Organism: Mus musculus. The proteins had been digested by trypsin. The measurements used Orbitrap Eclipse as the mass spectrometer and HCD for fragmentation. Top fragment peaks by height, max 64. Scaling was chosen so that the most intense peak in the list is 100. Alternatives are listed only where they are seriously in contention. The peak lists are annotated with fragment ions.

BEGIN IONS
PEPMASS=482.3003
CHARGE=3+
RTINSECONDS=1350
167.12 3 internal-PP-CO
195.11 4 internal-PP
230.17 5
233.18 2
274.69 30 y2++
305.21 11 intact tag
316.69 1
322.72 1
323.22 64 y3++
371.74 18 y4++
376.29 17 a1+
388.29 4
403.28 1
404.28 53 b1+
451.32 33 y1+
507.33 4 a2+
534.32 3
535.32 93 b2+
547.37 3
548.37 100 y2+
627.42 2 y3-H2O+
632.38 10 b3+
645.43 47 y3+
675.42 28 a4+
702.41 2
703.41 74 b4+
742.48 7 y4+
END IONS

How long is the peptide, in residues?
8 residues in total.

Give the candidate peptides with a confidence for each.
(tmtpro)-VMPAPPPK(tmtpro) (99%)